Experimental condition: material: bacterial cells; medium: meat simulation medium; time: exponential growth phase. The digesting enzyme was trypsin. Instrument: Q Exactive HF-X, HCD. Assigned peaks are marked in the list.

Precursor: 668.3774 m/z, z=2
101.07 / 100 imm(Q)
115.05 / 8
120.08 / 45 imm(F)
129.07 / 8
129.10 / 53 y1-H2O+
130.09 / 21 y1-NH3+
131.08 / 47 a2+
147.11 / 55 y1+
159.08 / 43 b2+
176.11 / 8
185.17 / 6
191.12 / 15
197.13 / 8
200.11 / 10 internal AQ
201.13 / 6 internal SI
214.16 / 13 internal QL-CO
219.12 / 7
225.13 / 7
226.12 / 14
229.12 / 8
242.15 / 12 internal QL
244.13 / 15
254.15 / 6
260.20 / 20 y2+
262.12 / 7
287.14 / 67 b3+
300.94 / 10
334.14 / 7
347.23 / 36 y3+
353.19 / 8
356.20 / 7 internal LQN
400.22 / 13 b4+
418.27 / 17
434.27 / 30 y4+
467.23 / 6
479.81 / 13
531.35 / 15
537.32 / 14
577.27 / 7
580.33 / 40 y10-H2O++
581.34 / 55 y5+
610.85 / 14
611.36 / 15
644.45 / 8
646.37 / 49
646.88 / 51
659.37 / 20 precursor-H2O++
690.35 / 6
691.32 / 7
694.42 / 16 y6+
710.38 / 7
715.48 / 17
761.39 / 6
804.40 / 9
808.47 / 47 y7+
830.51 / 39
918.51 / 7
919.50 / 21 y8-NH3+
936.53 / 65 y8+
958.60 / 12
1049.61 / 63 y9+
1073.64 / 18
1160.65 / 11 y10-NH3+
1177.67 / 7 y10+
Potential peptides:
1. SAQLQNIFSSIK 0.99
Monoisotopic mass: 1334.7194 Da
Precursor error: +15.6 ppm
Intensity explained: 66%
Bonds covered: 10 of 11
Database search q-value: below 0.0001
From protein: Alpha-acetolactate decarboxylase (budA, A0AB35G0U2)
Location: 101-112
Taxon: Leuconostoc gelidum
Precursor neutral mass: 1334.740 Da
Order not shown by the fragments: S1-A2